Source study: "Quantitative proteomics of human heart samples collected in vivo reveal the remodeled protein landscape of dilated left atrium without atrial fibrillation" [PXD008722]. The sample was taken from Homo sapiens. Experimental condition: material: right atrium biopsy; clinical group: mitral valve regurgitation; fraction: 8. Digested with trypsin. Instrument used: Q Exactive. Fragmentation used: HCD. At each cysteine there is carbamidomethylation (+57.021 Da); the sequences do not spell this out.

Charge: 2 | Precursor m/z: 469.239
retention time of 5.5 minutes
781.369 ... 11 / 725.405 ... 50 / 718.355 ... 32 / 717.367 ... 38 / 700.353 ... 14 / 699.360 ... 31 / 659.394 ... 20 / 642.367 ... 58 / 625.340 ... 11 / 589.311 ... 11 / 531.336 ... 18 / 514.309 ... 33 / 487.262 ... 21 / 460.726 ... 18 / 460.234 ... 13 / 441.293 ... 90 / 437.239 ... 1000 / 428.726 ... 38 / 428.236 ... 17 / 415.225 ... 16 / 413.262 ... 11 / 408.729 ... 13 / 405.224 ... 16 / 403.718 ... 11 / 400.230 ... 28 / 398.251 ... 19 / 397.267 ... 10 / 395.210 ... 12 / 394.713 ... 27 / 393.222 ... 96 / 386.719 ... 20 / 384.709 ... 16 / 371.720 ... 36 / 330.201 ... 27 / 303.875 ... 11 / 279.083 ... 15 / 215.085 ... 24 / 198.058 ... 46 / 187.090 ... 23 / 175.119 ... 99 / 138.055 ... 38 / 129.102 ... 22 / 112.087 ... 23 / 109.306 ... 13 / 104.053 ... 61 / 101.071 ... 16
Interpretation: MM[Oxidation]QTVRR
Certainty: very likely
Other candidates: M[Oxidation]MQTVRR (long shot)
The peaks do not settle the modification site.
Mods: oxidation on M2
Formula: C36H68N14O11S2
Calculated mass: 936.4633 Da
Explained intensity: 68%
Backbone bonds with an ion: 4 of 6
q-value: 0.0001
Source protein: Pyruvate dehydrogenase E1 component subunit alpha, somatic form, mitochondrial (PDHA1, P08559)
Residues: 67-73
Order not fixed by the main ion series: T4-R6
Ions assigned, assuming the first: [(101.071, "Q immonium"), (104.053, "M immonium"), (112.087, "R-NH3 immonium"), (175.119, "y1"), (215.085, "b2-CH4SO"), (279.083, "b2"), (330.201, "y5(2+)"), (371.720, "y6-CH4SO(2+)"), (394.713, "y6-H2O(2+)"), (395.210, "y6-NH3(2+)"), (403.718, "y6(2+)"), (413.262, "y3-NH3"), (437.239, "precursor-CH4SO(2+)"), (460.234, "precursor-H2O(2+)"), (460.726, "precursor-NH3(2+)"), (514.309, "y4-NH3"), (531.336, "y4"), (642.367, "y5-NH3"), (659.394, "y5"), (699.360, "b6-CH4SO")]